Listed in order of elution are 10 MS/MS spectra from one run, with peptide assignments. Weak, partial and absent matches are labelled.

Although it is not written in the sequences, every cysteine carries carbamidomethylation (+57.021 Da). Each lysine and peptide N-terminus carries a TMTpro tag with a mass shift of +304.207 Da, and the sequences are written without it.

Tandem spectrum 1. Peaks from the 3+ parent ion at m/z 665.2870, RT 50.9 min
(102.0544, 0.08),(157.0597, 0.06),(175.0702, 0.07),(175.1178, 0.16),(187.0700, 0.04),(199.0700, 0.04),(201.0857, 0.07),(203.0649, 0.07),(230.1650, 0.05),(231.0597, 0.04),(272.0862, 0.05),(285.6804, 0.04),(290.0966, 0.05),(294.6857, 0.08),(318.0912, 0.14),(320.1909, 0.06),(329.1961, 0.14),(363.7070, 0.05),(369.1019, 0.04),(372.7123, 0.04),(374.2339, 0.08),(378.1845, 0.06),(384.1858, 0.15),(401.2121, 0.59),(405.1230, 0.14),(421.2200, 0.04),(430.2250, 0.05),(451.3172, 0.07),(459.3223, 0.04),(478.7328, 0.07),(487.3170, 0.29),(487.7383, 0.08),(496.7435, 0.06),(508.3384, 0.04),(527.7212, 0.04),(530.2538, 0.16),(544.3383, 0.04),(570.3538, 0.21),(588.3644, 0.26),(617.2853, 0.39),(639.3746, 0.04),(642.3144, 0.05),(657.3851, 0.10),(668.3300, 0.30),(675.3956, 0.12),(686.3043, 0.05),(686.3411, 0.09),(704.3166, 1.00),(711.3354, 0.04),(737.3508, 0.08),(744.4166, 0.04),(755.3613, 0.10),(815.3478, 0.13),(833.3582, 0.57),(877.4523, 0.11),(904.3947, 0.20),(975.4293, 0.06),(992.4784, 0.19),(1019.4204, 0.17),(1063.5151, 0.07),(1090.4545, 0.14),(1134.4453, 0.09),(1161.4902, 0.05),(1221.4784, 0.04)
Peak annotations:
y1 +R: 175.1178
y3 +PE: 401.2121
y4 +E: 530.2538
y5 +S: 617.2853
y6 +S: 704.3166
y7 +E: 833.3582
y8 +A: 904.3947
y9 +D: 1019.4204
y10 +D: 1134.4453
y11 +S: 1221.4784
b3 +S(+79.97)LT: 686.3411
b6 +SSD: 975.4293
b7 +D: 1090.4545
b8 +A: 1161.4902
y3-NH3: 384.1858
y6-H2O: 686.3043
y7-H2O: 815.3478
b2-H3PO4: 487.3170
b3-H3PO4: 588.3644
b3-H2O: 668.3300
b4-H3PO4: 675.3956
b4-H2O: 755.3613
b6-H3PO4: 877.4523
b7-H3PO4: 992.4784
b8-H3PO4: 1063.5151
SS-H2O internal: 157.0597
SS internal: 175.0702
DA internal: 187.0700
AE internal: 201.0857
SD internal: 203.0649
DD internal: 231.0597
SSD-H2O internal: 272.0862
SSD internal: 290.0966
SDD internal: 318.0912
SSDD internal: 405.1230
imm E: 102.0544
Call: S(+79.97)LTSSDDAESSEPER
Reliability: 0.99

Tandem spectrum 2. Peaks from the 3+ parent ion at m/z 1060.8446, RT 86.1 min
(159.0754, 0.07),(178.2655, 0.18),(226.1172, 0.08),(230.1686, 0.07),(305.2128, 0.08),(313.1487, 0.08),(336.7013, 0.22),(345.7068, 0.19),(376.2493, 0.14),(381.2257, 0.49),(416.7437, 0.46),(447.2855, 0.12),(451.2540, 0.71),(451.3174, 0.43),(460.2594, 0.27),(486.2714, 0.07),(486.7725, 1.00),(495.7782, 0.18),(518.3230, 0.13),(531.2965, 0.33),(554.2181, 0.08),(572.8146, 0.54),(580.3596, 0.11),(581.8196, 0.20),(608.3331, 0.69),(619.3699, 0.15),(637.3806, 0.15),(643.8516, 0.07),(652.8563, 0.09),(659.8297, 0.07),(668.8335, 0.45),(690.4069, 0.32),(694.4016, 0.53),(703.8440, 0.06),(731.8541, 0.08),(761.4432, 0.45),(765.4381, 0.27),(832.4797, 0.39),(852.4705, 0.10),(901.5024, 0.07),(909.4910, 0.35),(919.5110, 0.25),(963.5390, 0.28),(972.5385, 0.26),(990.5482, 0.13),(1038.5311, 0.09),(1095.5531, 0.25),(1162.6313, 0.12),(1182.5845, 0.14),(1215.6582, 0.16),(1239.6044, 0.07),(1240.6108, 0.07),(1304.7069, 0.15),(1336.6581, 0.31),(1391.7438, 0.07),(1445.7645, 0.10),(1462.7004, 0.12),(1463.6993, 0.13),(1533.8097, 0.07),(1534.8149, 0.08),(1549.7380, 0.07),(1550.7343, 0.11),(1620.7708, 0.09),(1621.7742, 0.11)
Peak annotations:
y1 +K: 451.3174
y2 +E: 580.3596
y3 +G: 637.3806
y4 +G: 694.4016
y5 +A: 765.4381
y6 +S: 852.4705
y7 +G: 909.4910
y8 +E: 1038.5311
y9 +G: 1095.5531
y10 +S: 1182.5845
y11 +G: 1239.6044
y12 +P: 1336.6581
y12^2: 668.8335
b1 +A: 376.2493
b2 +A: 447.2855
b3 +A: 518.3230
b4 +T: 619.3699
b5 +A: 690.4069
b6 +A: 761.4432
b7 +A: 832.4797
b8 +S: 919.5110
b9 +A: 990.5482
b11 +AT: 1162.6313
b13 +AA: 1304.7069
b14 +S: 1391.7438
b16 +AA: 1533.8097
y12-H2O^2: 659.8297
y14-H3PO4: 1462.7004
y14-H3PO4^2: 731.8541
y15-H3PO4: 1549.7380
y16-H3PO4: 1620.7708
b8-H2O: 901.5024
b9-H2O: 972.5385
b12-H2O: 1215.6582
AS internal: 159.0754
cleaved tag: 305.2128
y11 isotope: 1240.6108
y14-H3PO4 isotope: 1463.6993
b16 isotope: 1534.8149
y15-H3PO4 isotope: 1550.7343
y16-H3PO4 isotope: 1621.7742
Call: AAATAAASAATAASAASGS(+79.97)PGSGEGSAGGEK
Reliability: 0.95

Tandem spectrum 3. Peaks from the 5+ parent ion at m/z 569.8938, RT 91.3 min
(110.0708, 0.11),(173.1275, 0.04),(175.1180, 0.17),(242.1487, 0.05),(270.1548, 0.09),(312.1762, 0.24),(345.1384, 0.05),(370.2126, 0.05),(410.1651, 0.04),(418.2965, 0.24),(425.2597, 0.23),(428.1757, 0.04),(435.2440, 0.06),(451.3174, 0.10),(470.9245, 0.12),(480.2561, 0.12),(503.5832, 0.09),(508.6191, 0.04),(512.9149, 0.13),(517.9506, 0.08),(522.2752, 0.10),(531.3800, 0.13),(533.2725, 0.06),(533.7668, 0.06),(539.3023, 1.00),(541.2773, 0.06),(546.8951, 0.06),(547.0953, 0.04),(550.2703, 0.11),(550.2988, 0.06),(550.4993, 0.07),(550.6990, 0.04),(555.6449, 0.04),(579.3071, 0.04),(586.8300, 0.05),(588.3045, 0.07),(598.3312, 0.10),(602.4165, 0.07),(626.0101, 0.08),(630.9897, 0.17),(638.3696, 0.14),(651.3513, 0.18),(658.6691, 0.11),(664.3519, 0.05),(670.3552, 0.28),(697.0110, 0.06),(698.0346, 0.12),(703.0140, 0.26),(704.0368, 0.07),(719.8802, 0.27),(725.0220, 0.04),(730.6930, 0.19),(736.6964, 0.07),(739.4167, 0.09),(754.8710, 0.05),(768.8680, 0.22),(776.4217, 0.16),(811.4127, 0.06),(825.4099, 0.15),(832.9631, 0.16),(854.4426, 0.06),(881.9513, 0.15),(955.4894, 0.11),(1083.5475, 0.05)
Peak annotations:
y1 +R: 175.1180
y2 +H: 312.1762
y3 +L: 425.2597
y4 +N: 539.3023
y4^2: 270.1548
y5 +V: 638.3696
y6 +T: 739.4167
y6^2: 370.2126
y7 +D: 854.4426
y8 +T: 955.4894
y9 +Q: 1083.5475
b1 +I: 418.2965
b2 +L: 531.3800
b3 +A: 602.4165
b10^2: 768.8680
b10^3: 512.9149
b11^2 +L: 825.4099
b12^2 +I: 881.9513
b12^3: 588.3045
b13^3 +Q: 630.9897
b15^3 +TD: 703.0140
b16^3 +T: 736.6964
y4-NH3: 522.2752
y9-H2O^2: 533.2725
y9-NH3^2: 533.7668
b8-H3PO4^2: 586.8300
b9-H3PO4^2: 651.3513
b10-H3PO4^2: 719.8802
b11-H3PO4^2: 776.4217
b12-H3PO4^2: 832.9631
p-H3PO4^5: 550.2988
IQ internal: 242.1487
QTD internal: 345.1384
imm H: 110.0708
p-H3PO4^5 isotope: 550.4993
p-H3PO4^5 2nd isotope: 550.6990
Call: ILATEDRS(+79.97)EHLIQTDTVNLHR
Reliability: 0.75
Alternative assignments: ILAT(+79.97)EDRSEHLIQTDTVNLHR - 0.20
The peaks do not settle the modification site.

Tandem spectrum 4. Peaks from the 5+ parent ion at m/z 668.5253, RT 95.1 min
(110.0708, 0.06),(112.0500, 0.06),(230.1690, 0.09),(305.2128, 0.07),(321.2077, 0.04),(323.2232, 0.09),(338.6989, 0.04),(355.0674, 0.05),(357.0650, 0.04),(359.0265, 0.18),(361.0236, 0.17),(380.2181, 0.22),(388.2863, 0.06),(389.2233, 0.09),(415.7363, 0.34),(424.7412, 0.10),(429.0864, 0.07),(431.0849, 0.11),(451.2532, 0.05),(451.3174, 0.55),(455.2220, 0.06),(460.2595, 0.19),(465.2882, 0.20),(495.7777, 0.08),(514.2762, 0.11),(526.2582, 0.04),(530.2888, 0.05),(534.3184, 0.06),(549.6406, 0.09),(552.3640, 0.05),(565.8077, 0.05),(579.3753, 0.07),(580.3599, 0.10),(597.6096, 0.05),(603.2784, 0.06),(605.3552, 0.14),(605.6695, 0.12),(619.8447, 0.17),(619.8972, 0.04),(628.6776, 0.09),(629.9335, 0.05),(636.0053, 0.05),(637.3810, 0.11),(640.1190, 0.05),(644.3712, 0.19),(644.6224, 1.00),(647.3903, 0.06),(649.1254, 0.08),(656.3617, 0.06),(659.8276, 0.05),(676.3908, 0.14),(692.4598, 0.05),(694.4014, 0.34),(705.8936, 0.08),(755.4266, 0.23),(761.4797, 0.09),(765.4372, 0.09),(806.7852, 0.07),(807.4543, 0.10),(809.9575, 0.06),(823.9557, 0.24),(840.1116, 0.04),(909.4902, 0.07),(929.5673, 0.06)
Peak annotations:
y1 +K: 451.3174
y2 +E: 580.3599
y3 +G: 637.3810
y4 +G: 694.4014
y5 +A: 765.4372
y7 +GS: 909.4902
b3 +ASA: 534.3184
b4 +A: 605.3552
b5 +A: 676.3908
y4-H2O^2: 338.6989
y12-H2O^2: 659.8276
cleaved tag: 305.2128
Call: ASAAATAAAS(+79.97)AATAASAASGSPGSGEGSAGGEK
Reliability: 0.55
Alternative assignments: ASAAAT(+79.97)AAASAATAASAASGSPGSGEGSAGGEK - 0.25
The peaks do not settle the modification site.

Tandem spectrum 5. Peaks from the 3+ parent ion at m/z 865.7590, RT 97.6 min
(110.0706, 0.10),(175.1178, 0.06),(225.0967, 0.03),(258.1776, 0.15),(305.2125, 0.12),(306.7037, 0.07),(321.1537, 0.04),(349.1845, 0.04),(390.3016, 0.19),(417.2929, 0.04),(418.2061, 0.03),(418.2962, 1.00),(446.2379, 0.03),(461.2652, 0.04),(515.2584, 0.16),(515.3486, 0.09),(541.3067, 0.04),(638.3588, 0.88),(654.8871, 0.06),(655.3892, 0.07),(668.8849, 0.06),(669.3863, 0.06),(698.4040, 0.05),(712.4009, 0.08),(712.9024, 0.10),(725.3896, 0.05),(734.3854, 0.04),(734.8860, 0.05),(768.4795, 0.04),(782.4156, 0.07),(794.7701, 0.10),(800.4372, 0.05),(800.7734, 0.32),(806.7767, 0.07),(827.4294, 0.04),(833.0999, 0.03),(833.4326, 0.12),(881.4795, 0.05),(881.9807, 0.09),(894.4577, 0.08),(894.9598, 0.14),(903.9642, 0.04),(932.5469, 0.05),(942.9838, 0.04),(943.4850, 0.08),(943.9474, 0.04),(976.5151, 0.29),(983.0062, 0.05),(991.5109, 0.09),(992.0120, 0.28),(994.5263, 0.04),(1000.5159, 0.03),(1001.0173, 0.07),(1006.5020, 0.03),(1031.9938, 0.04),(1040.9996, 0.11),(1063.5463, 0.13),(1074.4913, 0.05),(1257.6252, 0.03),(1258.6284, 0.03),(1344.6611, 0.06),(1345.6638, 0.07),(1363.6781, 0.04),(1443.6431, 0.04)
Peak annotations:
y1 +R: 175.1178
y5: 541.3067
y6 +P: 638.3588
y7 +S: 725.3896
y10 +PT(+79.97)A: 1074.4913
b1 +L: 418.2962
b2 +P: 515.3486
y10-H3PO4: 976.5151
y11-H3PO4: 1063.5463
y13-H3PO4: 1257.6252
y15-H3PO4^2: 734.3854
b7-H3PO4: 932.5469
b11-H3PO4^2: 668.8849
b12-H3PO4^2: 712.4009
a1: 390.3016
p-H3PO4^3: 833.0999
HS internal: 225.0967
PPPG internal: 349.1845
PPPPG internal: 446.2379
imm H: 110.0706
cleaved tag: 305.2125
b11-H3PO4^2 isotope: 669.3863
b12-H3PO4^2 isotope: 712.9024
y15-H3PO4^2 isotope: 734.8860
y13-H3PO4 isotope: 1258.6284
Call: LPPPPGS(+79.97)PLGHSPT(+79.97)ASPPPTAR
Reliability: 0.40
Alternative assignments: LPPPPGS(+79.97)PLGHSPTAS(+79.97)PPPTAR - 0.35; LPPPPGS(+79.97)PLGHS(+79.97)PTASPPPTAR - 0.10
The peaks do not settle the modification site.

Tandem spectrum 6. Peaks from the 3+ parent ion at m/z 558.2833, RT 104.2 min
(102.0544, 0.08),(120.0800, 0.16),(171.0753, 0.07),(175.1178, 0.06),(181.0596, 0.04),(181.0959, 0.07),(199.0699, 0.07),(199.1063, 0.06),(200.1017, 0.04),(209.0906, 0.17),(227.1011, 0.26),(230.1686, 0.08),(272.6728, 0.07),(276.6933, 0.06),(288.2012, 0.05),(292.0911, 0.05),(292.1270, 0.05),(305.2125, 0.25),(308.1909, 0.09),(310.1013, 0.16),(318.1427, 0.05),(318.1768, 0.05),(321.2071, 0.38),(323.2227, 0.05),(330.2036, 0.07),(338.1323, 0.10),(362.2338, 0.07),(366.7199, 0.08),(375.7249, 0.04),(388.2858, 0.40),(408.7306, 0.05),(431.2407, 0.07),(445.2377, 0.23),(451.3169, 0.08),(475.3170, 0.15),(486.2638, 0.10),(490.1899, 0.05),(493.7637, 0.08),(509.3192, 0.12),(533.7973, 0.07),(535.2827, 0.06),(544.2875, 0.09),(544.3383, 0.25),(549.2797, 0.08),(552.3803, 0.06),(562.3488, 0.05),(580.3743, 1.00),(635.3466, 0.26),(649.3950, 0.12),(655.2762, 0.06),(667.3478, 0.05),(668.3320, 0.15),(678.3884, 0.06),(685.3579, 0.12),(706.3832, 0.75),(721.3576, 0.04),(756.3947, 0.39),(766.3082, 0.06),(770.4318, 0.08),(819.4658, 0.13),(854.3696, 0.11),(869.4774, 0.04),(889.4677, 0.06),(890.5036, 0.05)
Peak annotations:
y1 +R: 175.1178
y2 +L: 288.2012
y5 +AES(+79.97): 655.2762
y7 +AQ: 854.3696
b1 +G: 362.2338
b2 +L: 475.3170
b3 +C: 635.3466
b4 +A: 706.3832
b5 +I: 819.4658
b6 +A: 890.5036
y4-H3PO4: 486.2638
y6-H3PO4: 685.3579
y6-NH3: 766.3082
y7-H3PO4: 756.3947
y8-H3PO4: 869.4774
a4: 678.3884
imm E: 102.0544
cleaved tag: 305.2125
Call: GLCAIAQAES(+79.97)LR
Reliability: 0.95

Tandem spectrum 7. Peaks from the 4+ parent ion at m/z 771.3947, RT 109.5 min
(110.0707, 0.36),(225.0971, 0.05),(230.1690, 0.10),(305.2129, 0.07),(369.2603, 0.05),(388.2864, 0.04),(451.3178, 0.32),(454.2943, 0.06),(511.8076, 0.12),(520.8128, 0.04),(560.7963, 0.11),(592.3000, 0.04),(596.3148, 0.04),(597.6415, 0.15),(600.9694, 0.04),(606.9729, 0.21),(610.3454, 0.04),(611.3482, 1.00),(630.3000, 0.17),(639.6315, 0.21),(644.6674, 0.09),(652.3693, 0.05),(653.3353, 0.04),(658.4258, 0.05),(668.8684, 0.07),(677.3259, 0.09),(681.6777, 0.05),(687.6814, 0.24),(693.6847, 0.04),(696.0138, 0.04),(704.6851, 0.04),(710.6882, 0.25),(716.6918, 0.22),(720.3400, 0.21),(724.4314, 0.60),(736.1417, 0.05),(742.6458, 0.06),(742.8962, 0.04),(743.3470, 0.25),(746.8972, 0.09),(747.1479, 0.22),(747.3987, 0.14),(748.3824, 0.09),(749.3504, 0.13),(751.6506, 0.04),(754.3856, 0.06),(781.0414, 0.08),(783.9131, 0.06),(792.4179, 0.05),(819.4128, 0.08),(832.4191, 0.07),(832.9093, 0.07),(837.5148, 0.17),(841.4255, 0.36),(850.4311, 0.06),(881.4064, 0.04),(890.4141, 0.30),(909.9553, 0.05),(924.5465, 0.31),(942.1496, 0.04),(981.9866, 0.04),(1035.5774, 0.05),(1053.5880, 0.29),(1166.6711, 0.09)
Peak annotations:
y1 +K: 451.3178
y2 +C: 611.3482
y3 +I: 724.4314
y4 +L: 837.5148
y5 +S: 924.5465
y6 +E: 1053.5880
y7 +L: 1166.6711
y8^2 +H: 652.3693
y14^2: 981.9866
b1^2 +K: 369.2603
b4^2 +TS(+79.97)D: 560.7963
b5^2 +A: 596.3148
b6^2 +N: 653.3353
b10^2: 890.4141
b11^3 +H: 639.6315
b12^3 +L: 677.3259
b13^3 +E: 720.3400
b14^3 +S: 749.3504
y6-H2O: 1035.5774
b3-H3PO4^2: 454.2943
b4-H3PO4^2: 511.8076
b7-H3PO4^2: 668.8684
b9-H3PO4^2: 783.9131
b10-H3PO4^2: 841.4255
b10-H2O^2: 881.4064
b11-H3PO4^2: 909.9553
p-H3PO4^4: 746.8972
imm H: 110.0707
cleaved tag: 305.2129
p-H3PO4^4 isotope: 747.1479
p-H3PO4^4 2nd isotope: 747.3987
Call: KTS(+79.97)DANETEDHLESLICK
Reliability: 0.75
Alternative assignments: KT(+79.97)SDANETEDHLESLICK - 0.25
The peaks do not settle the modification site.

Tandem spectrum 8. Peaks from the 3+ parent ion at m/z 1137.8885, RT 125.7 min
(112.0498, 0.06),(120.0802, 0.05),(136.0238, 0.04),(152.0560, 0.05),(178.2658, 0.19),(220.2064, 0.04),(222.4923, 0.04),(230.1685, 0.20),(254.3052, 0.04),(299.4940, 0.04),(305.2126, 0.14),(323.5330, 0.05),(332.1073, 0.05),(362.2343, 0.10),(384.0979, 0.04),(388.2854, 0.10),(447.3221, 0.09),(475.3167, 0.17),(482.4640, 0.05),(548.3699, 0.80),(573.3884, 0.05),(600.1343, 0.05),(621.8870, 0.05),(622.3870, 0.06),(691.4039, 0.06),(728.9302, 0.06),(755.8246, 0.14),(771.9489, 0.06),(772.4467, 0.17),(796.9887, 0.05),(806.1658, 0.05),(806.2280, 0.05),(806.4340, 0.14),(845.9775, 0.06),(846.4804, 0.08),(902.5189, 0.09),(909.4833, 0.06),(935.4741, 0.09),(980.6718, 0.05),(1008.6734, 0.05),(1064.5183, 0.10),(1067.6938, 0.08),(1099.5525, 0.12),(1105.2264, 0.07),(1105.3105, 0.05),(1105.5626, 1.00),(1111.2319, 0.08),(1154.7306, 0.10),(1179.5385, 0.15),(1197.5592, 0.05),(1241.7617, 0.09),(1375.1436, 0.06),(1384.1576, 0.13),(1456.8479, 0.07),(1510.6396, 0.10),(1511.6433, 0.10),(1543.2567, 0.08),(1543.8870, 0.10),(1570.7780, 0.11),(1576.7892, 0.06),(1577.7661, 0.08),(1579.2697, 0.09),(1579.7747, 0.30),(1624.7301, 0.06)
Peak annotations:
y2 +PK: 548.3699
y3 +K: 980.6718
y4 +S: 1067.6938
y5 +S: 1154.7306
y6 +S: 1241.7617
y8 +SQ: 1456.8479
y8^2: 728.9302
y9 +S: 1543.8870
y9^2: 772.4467
y10^2 +F: 845.9775
y11^2 +L: 902.5189
b1 +G: 362.2343
b2 +L: 475.3167
b3 +F: 622.3870
b4-H3PO4: 691.4039
b5-H3PO4: 806.4340
b6-H3PO4: 935.4741
b7-H3PO4: 1064.5183
b8-H3PO4: 1179.5385
b11-H3PO4: 1510.6396
a2: 447.3221
p-H3PO4^3: 1105.2264
EDS internal: 332.1073
imm F: 120.0802
cleaved tag: 305.2126
y10^2 isotope: 846.4804
b11-H3PO4 isotope: 1511.6433
Call: GLFS(+79.97)DEEDSEDLFSSQSSSKPK
Reliability: 0.99

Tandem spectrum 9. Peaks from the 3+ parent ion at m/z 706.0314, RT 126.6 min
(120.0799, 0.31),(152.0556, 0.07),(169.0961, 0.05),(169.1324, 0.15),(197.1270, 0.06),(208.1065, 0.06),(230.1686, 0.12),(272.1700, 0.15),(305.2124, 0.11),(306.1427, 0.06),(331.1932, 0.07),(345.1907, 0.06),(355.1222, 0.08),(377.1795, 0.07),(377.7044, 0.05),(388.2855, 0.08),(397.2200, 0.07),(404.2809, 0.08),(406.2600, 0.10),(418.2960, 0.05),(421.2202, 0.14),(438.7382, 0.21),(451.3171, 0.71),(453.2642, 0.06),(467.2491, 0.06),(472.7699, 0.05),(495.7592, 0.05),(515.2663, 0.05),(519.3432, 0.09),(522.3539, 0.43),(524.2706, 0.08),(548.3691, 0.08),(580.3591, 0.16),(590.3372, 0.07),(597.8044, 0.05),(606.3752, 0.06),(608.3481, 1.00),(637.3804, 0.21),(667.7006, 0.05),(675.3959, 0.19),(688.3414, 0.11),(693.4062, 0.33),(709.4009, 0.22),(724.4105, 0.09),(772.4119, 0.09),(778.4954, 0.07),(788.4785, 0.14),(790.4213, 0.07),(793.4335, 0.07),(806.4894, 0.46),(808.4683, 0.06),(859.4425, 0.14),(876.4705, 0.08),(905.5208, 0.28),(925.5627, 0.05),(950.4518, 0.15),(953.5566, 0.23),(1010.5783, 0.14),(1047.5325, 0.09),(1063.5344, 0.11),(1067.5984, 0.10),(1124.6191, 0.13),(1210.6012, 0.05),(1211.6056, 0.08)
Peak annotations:
y1 +K: 451.3171
y2 +A: 522.3539
y3 +D: 637.3804
y4 +S: 724.4105
b1 +T: 406.2600
b2 +I: 519.3432
b3 +S: 606.3752
b4 +S: 693.4062
b5 +L: 806.4894
b6 +F: 953.5566
b7 +G: 1010.5783
b8 +G: 1067.5984
b9 +G: 1124.6191
y5-H3PO4: 793.4335
y5-H3PO4^2: 397.2200
b4-H2O: 675.3959
b5-H2O: 788.4785
a5: 778.4954
a6: 925.5627
imm F: 120.0799
cleaved tag: 305.2124
Call: TISSLFGGGTS(+79.97)SDAK
Reliability: 0.85
Alternative assignments: TISSLFGGGTSS(+79.97)DAK - 0.10
The peaks do not settle the modification site.

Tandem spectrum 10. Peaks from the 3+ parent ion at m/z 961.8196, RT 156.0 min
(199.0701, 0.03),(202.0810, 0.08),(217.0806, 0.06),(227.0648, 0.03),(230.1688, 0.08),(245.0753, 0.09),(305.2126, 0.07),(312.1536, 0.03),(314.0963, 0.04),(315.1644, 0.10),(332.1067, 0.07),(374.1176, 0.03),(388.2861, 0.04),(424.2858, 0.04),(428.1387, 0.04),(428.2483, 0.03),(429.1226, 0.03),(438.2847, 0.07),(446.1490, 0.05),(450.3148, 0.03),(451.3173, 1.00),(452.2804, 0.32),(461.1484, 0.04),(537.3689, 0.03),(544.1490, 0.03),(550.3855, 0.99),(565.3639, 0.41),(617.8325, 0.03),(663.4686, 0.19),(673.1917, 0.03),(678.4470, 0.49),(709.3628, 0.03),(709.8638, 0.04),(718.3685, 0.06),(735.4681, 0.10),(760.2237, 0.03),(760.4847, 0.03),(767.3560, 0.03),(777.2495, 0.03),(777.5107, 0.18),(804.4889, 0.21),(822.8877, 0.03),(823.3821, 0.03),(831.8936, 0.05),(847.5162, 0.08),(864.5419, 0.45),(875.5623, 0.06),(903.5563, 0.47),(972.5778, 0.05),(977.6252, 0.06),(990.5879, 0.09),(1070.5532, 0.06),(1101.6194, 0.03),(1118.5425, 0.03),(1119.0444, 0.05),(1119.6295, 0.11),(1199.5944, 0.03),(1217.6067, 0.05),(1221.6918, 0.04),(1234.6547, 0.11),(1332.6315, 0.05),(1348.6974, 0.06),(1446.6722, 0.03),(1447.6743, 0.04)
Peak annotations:
y1 +K: 451.3173
y2 +V: 550.3855
y3 +L: 663.4686
y4 +N: 777.5107
y5 +S: 864.5419
y6 +I: 977.6252
y8 +DE: 1221.6918
b1 +F: 452.2804
b2 +I: 565.3639
b3 +I: 678.4470
b4 +G: 735.4681
b8: 1217.6067
b9 +D: 1332.6315
b10 +N: 1446.6722
y4-NH3: 760.4847
y5-NH3: 847.5162
b5-H3PO4: 804.4889
b6-H3PO4: 903.5563
b7-H3PO4: 990.5879
b7-H2O: 1070.5532
b8-H3PO4: 1119.6295
b8-H2O: 1199.5944
b9-H3PO4: 1234.6547
b10-H3PO4: 1348.6974
a1: 424.2858
a2: 537.3689
SE-H2O internal: 199.0701
NS internal: 202.0810
SE internal: 217.0806
ED-H2O internal: 227.0648
ED internal: 245.0753
SED-H2O internal: 314.0963
ISN internal: 315.1644
SED internal: 332.1067
EDE internal: 374.1176
ISNL internal: 428.2483
SEDN internal: 446.1490
SEDE internal: 461.1484
cleaved tag: 305.2126
b10 isotope: 1447.6743
Call: FIIGS(+79.97)VSEDNSEDEISNLVK
Reliability: 0.98

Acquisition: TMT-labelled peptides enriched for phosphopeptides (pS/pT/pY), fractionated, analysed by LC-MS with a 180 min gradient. Sample conditions: fraction: 1. Proteins were proteolysed with trypsin. The peptide ions were fragmented by HCD.